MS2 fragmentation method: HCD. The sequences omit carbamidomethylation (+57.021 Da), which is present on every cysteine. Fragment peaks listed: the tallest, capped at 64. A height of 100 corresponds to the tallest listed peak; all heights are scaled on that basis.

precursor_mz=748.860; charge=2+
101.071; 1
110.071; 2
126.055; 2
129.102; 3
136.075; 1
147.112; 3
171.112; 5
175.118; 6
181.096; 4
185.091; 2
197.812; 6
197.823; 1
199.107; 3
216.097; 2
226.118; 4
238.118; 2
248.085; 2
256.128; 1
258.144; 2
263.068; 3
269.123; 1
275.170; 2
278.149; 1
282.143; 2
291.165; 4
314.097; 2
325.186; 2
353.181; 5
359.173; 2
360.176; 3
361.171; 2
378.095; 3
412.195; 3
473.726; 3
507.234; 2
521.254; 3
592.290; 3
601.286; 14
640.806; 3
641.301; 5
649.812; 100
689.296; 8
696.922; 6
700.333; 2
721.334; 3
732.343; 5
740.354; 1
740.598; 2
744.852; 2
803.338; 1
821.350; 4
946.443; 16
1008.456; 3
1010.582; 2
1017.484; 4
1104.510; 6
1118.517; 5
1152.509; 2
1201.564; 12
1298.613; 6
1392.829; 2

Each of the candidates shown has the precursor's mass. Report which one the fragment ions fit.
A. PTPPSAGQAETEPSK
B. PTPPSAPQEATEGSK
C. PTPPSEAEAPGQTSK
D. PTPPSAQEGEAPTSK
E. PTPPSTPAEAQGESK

B
Number of matched b and y ions: 11 for A, 16 for B, 9 for C, 11 for D and 9 for E.

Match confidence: high, 99%
Explained peaks: 147.11 [y1], 291.17 [y3], 521.25 [y5], 592.29 [y6], 721.33 [y7], 361.17 [y7^2+], 946.44 [y9], 473.73 [y9^2+], 1017.48 [y10], 1104.51 [y11], 1201.56 [y12], 601.29 [y12^2+], 1298.61 [y13], 649.81 [y13^2+], 700.33 [y14^2+], 199.11 [b2], 129.10 [y1-H2O], 640.81 [y13-H2O^2+], 641.30 [y13-NH3^2+], 181.10 [b2-H2O], 278.15 [b3-H2O], 171.11 [a2], 740.35 [precursor-NH3^2+], 185.09 [int PS], 226.12 [int PQ], 238.12 [int PSA-H2O], 256.13 [int PSA], 282.14 [int PPS], 353.18 [int PPSA], 101.07 [Q immonium]